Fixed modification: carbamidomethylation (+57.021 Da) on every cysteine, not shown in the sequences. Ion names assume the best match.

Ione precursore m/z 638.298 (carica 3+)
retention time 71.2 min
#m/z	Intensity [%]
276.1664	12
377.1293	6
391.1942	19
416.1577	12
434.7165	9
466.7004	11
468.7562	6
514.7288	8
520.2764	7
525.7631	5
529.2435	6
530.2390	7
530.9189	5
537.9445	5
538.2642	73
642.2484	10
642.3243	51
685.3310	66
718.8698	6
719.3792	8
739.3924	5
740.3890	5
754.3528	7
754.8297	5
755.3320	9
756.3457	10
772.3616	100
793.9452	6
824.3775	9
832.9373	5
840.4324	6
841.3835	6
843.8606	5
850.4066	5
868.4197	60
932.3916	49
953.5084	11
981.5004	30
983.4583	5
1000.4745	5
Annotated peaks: 276.1664 (y2) | 391.1942 (y3) | 416.1577 (int. YHD) | 434.7165 (b7²⁺) | 466.7004 (y7²⁺) | 514.7288 (y8-NH3²⁺) | 529.2435 (int. LYHD) | 538.2642 (y4) | 642.3243 (b5) | 685.3310 (y5) | 754.3528 (y6-H2O) | 755.3320 (y6-NH3) | 772.3616 (y6) | 843.8606 (y13²⁺) | 850.4066 (b7-H2O) | 868.4197 (b7) | 932.3916 (y7) | 953.5084 (a8) | 981.5004 (b8)
Sequences that fit:
#1 LLYHDPELCSFFDTR	0.99
Formula: C87H125N21O26S
Calculated mass: 1911.8825 Da
Bond coverage: 9 of 14
Measured neutral mass: 1911.872 Da
Peptide ends: one end was not made by the enzyme

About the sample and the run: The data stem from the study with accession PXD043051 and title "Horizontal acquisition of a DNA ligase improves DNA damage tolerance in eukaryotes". Source species: Adineta vaga. Digestion of the proteins employed trypsin. Instrument | timsTOF Pro.